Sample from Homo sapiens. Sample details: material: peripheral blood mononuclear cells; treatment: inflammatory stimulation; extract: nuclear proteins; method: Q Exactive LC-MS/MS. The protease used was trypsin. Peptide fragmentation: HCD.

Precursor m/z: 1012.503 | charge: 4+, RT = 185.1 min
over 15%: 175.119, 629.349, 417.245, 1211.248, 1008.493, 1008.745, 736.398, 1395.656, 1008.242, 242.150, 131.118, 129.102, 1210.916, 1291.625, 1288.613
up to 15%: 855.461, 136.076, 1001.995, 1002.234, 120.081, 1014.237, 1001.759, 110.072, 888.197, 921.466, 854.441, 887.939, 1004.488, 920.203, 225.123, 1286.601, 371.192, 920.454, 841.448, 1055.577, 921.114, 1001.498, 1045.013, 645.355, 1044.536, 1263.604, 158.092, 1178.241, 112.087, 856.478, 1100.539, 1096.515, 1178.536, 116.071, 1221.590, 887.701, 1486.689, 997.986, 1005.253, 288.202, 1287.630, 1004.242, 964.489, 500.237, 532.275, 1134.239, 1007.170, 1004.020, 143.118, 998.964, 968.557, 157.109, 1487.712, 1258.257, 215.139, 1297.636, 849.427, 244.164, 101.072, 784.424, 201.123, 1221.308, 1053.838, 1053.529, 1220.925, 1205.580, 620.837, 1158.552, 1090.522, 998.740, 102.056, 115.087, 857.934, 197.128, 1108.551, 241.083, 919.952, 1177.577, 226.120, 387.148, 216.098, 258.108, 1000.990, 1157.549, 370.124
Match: LQEEMLQREEAENTLQSFRQDVDNASLARLDLER
Posterior probability: 90%
Other possibilities: nothing close
Modifications: none
Theoretical neutral mass: 4045.9763 Da
Order not shown by the fragments: L1-Q2, M5-R8, A11-E12, N13-R19, Q20-D21, V22-D23, N24-R29, L32-E33
Assigned peaks:
mz,ion
101.072,immonium Q
102.056,immonium E
112.087,immonium R-NH3
120.081,immonium F
157.109,y1-H2O
158.092,y1-NH3
175.119,y1
197.128,internal-TL-H2O
201.123,internal-SL
215.139,internal-TL
216.098,internal-NT
225.123,b2-NH3
242.150,b2
258.108,internal-QE
371.192,b3
387.148,internal-QEE
417.245,y3
500.237,b4
532.275,y4
620.837,y11-NH3++
629.349,y11++
645.355,y5
736.398,y13++
784.424,y6-NH3
849.427,y15-NH3++
854.441,y22+++
855.461,y7-NH3
857.934,y15++
919.952,y31++++
920.203,y31++++ iso1
920.454,y31++++ iso2
968.557,y8-NH3
1007.170,y26+++
1008.242,p-NH3++++
1008.493,p-NH3++++ iso1
1008.745,p-NH3++++ iso2
1044.536,y18-NH3++
1055.577,y9-NH3
1108.551,y19-NH3++
1157.549,b9
1158.552,b19-NH3++
1210.916,b31+++
1211.248,b31+++ iso1
1286.601,b10
1288.613,b21++
1291.625,b33+++
1395.656,b23++
1486.689,b12